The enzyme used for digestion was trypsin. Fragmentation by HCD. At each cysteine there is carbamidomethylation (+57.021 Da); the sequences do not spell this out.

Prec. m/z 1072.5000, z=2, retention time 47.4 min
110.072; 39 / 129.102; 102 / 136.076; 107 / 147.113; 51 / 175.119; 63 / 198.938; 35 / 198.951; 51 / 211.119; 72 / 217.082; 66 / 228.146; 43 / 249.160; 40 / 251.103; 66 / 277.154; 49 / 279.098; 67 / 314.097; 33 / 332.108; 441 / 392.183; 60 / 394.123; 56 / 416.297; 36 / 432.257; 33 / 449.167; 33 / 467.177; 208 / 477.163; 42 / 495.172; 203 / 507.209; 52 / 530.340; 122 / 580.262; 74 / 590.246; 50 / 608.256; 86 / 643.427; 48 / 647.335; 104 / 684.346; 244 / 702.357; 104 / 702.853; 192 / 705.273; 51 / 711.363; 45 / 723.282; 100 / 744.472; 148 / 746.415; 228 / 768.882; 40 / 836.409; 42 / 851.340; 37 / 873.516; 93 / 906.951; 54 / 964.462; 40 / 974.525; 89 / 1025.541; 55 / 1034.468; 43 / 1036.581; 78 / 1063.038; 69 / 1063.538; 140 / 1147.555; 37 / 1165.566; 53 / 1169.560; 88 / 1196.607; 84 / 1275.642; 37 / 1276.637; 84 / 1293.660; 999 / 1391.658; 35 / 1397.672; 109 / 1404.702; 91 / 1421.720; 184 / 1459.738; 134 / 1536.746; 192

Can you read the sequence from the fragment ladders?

Neutral precursor mass: 2142.985 Da, from m/z 1072.5000 at charge 2+.

The y series is read from the C-terminus and starts from water plus a proton (19.018):
y1 147.113: +128.095 = K
y3 416.297: +269.184 = a gap that fits L/I + R (order open)
y4 530.340: +114.043 = N
y5 643.427: +113.087 = L/I
y6 744.472: +101.045 = T
y7 873.516: +129.044 = E
y8 1036.581: +163.065 = Y
y9 1196.607: +160.026 = C(+57.02)
y10 1293.660: +97.053 = P
y11 1421.720: +128.060 = Q
y12 1536.746: +115.026 = D
Gap between the last y ion and the whole peptide (MH+): 607.25 = a stretch that the mass alone does not identify

Start at 1.007 (a proton) and follow the b series from the N-terminus:
b2 217.082: +216.075 = a gap that fits D + T, or E + S (order open)
b3 332.108: +115.026 = D
b4 495.172: +163.064 = Y
b5 608.256: +113.084 = L/I
b6 723.282: +115.026 = D
b7 851.340: +128.058 = Q

Sequence with mass gaps: [216.075 Da]DYLDQPCYETLN[269.184 Da]K. L is written for L/I.

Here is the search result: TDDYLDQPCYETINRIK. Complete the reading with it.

216.075 = TD (calculated 216.075)
269.184 = RI (calculated 269.185)
The whole peptide comes to 2142.989 Da, against 2142.985 measured.

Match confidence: near certain
Identified fragments: 147.11 [y1], 416.30 [y3], 530.34 [y4], 643.43 [y5], 744.47 [y6], 873.52 [y7], 1036.58 [y8], 1196.61 [y9], 1293.66 [y10], 647.34 [y10^2+], 1421.72 [y11], 711.36 [y11^2+], 1536.75 [y12], 768.88 [y12^2+], 906.95 [y14^2+], 964.46 [y15^2+], 217.08 [b2], 332.11 [b3], 495.17 [b4], 608.26 [b5], 723.28 [b6], 851.34 [b7], 129.10 [y1-H2O], 1275.64 [y10-H2O], 1276.64 [y10-NH3], 1404.70 [y11-NH3], 702.36 [y11-H2O^2+], 702.85 [y11-NH3^2+], 314.10 [b3-H2O], 477.16 [b4-H2O], 590.25 [b5-H2O], 705.27 [b6-H2O], 467.18 [a4], 580.26 [a5], 249.16 [YL-CO internal], 251.10 [DY-CO internal], 277.15 [YL internal], 279.10 [DY internal], 392.18 [DYL internal], 394.12 [DDY internal], 507.21 [DDYL internal], 136.08 [immonium Y]